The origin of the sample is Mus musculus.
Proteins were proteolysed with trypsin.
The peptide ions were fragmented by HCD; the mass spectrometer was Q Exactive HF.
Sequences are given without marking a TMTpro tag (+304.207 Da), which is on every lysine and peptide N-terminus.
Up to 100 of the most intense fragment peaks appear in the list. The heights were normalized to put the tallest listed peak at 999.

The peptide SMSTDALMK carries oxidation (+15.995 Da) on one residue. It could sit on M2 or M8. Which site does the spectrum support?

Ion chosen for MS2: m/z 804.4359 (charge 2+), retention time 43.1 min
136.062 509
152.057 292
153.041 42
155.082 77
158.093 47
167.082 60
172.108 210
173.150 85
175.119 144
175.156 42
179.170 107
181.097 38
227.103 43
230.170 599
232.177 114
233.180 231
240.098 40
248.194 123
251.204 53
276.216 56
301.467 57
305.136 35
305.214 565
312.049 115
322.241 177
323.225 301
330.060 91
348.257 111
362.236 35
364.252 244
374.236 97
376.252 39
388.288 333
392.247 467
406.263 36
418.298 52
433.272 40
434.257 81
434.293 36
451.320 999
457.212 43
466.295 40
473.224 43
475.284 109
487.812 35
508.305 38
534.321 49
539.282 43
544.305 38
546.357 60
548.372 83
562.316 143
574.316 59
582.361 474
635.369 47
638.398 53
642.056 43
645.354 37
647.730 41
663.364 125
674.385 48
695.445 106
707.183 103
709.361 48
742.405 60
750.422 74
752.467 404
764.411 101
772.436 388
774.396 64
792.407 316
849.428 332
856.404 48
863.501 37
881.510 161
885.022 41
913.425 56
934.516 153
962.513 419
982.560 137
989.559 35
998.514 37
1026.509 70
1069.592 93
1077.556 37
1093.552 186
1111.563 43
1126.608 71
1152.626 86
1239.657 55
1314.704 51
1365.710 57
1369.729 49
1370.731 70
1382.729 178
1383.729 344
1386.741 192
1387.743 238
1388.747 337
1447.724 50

The observation of y2 at 582.361, y5 at 881.510 and y6 at 982.560 is consistent with M2 and inconsistent with M8. The answer is M2, corresponding to SM[+15.9949]STDALMK.

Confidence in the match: 0.99
Peak identities:
451.320,y1
582.361,y2
695.445,y3
881.510,y5
982.560,y6
1069.592,y7
392.247,b1
539.282,b2
913.425,b6
1026.509,b7
434.293,y1-NH3
863.501,y5-H2O
1152.626,y8-CH4SO
475.284,b2-CH4SO
562.316,b3-CH4SO
663.364,b4-CH4SO
849.428,b6-CH4SO
962.513,b7-CH4SO
1093.552,b8-CH4SO
364.252,a1
998.514,a7
772.436,precursor-CH4SO++
305.214,intact tag